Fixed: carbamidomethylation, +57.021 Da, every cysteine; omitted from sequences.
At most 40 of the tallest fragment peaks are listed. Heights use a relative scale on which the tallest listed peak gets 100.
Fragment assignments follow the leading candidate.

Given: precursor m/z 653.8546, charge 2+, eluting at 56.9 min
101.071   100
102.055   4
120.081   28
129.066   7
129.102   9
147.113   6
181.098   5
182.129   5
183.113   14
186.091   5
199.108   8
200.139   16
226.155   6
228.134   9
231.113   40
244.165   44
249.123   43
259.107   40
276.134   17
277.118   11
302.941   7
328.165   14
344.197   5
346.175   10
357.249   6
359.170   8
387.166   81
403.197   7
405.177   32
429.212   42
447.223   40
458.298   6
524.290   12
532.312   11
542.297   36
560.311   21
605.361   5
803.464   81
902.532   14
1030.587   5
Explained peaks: 147.113 (y1 +K), 244.165 (y2 +P), 357.249 (y3 +I), 458.298 (y4 +T), 605.361 (y5 +F), 803.464 (y7 +PT), 902.532 (y8 +V), 1030.587 (y9 +Q), 277.118 (b2 +EF), 405.177 (b3 +Q), 129.102 (y1-H2O), 226.155 (y2-H2O), 259.107 (b2-H2O), 387.166 (b3-H2O), 102.055 (a1), 249.123 (a2), 181.098 (internal-PT-H2O), 199.108 (internal-PT), 200.139 (internal-QV-CO), 228.134 (internal-QV), 276.134 (internal-FQ), 328.165 (internal-PTF-H2O), 346.175 (internal-PTF), 447.223 (internal-PTFT), 560.311 (internal-PTFTI), 101.071 (immonium Q), 120.081 (immonium F)
Peptide: EFQVPTFTIPK, probability 0.99
Mods: none
Theoretical neutral mass: 1305.6969 Da
Share of listed intensity explained: 77%
Bonds covered: 8 of 10
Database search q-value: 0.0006
Precursor neutral mass: 1305.695 Da

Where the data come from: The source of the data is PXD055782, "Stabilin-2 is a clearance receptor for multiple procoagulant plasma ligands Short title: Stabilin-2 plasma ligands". Sample origin: Homo sapiens. Experimental condition: material: cultured cells incubated with human plasma; treatment: human plasma and biotin (TurboID proximity labeling); extract: streptavidin pull-down of biotinylated proteins. Digestion was done with trypsin. The mass spectrometer used was Q Exactive, with HCD as the fragmentation method.